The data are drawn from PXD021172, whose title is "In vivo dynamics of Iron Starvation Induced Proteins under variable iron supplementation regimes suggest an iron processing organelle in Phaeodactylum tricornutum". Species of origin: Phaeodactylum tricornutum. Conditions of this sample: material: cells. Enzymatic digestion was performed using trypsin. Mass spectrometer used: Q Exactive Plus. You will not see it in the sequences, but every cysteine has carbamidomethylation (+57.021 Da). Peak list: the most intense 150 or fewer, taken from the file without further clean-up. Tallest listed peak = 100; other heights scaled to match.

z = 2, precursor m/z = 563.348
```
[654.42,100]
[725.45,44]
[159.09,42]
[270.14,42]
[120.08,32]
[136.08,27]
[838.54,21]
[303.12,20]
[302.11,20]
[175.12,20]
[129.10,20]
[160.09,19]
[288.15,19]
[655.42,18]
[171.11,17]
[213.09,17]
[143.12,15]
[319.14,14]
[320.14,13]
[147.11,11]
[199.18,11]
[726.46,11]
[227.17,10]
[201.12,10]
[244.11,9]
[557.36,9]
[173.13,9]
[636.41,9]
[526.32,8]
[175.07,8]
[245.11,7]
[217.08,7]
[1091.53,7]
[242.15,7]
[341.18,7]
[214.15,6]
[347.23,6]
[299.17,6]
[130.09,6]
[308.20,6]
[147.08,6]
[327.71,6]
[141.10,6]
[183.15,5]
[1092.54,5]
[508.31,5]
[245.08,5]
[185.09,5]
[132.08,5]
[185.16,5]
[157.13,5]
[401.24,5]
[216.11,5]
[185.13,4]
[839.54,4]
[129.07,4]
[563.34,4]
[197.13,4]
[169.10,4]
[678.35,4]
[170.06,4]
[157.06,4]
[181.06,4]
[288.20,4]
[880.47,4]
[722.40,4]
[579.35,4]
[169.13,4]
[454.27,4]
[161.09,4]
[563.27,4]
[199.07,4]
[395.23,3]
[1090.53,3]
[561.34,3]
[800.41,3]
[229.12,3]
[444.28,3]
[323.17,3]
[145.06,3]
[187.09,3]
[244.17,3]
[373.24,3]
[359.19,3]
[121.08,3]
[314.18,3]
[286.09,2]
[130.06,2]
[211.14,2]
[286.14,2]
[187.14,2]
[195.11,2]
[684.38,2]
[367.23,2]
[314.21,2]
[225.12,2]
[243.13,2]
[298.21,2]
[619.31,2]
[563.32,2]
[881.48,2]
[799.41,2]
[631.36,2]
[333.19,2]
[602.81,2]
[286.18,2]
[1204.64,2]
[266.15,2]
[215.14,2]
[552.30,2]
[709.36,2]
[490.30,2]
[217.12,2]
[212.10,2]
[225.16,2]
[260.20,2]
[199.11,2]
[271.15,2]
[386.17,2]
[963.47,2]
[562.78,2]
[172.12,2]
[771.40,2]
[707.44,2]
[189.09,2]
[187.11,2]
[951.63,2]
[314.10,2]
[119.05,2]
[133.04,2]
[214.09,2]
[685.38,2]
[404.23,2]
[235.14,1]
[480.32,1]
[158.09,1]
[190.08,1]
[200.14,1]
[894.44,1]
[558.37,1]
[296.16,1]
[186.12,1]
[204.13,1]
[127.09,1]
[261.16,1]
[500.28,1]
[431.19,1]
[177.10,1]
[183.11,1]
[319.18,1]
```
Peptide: SSLLAPPISLK
Match probability: 99%
Elemental formula: C52H92N12O15
Explained intensity: 39%
Bonds covered: 8 of 10
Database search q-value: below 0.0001
Residues whose order the peaks leave open: P7-I8
Interpreted peaks: 147.11 y1 +K; 260.20 y2 +L; 347.23 y3 +S; 557.36 y5 +PI; 654.42 y6 +P; 327.71 y6(2+); 725.45 y7 +A; 838.54 y8 +L; 951.63 y9 +L; 175.07 b2 +SS; 288.15 b3 +L; 401.24 b4 +L; 129.10 y1-18; 130.09 y1-17; 636.41 y6-18; 707.44 y7-18; 157.06 b2-18; 270.14 b3-18; 454.27 b5-18; 147.08 a2; 373.24 a4; 266.15 APP internal; 298.21 LLA internal; 308.20 PPI internal; 314.21 SLL internal; 395.23 PPIS internal; 508.31 PPISL internal; 271.15 b3-18+i; 558.37 y5+i; 655.42 y6+i; 726.46 y7+i; 839.54 y8+i